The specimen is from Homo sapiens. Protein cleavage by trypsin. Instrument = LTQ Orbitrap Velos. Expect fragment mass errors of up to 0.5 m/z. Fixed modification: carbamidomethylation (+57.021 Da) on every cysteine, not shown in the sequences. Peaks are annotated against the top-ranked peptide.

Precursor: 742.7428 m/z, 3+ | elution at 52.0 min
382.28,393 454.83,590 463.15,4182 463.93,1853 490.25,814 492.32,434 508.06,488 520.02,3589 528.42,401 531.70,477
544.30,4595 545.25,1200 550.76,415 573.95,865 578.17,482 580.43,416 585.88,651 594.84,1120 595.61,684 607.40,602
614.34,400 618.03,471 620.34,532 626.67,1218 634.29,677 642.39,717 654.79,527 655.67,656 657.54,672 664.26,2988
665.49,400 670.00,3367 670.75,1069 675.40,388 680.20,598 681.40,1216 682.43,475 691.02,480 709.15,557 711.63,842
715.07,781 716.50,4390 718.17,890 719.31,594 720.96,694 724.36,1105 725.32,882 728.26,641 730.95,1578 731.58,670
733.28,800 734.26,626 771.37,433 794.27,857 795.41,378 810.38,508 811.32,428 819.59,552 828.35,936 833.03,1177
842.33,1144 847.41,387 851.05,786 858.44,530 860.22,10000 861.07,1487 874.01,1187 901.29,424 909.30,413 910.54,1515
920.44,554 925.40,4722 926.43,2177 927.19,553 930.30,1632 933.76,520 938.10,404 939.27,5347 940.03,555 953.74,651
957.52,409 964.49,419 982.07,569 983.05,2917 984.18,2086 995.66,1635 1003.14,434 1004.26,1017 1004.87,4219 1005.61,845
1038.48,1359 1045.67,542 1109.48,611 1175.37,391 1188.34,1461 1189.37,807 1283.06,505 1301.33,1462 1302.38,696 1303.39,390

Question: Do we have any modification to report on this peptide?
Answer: Nope.

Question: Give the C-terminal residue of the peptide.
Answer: R, arginine.

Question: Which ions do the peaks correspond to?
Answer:
544.30 y(5)
771.37 y(7)
828.35 y(8)
925.40 y(9)
463.15 y(9)++
1038.48 y(10)
520.02 y(10)++
860.22 y(16)++
573.95 y(16)+++
939.27 y(18)++
1004.87 y(19)++
670.00 y(19)+++
508.06 b(5)
1188.34 b(11)
594.84 b(11)++
842.33 b(16)++
810.38 y(8)-H2O
995.66 y(19)-H2O++
490.25 b(5)-H2O
833.03 b(16)-H2O++
545.25 y(5) 13C
926.43 y(9) 13C
1189.37 b(11) 13C

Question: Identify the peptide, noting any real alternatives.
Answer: AFMGTPVQKLDLPGNLPGSKR (prob. 99%)

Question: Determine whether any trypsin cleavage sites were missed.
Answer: 2 missed, following K9 and K20.

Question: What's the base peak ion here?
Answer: The ion y(16)++ accounts for m/z 860.22: the last 16 residues (PVQKLDLPGNLPGSKR), charge 2+.

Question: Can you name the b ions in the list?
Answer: b5, b11 and b16.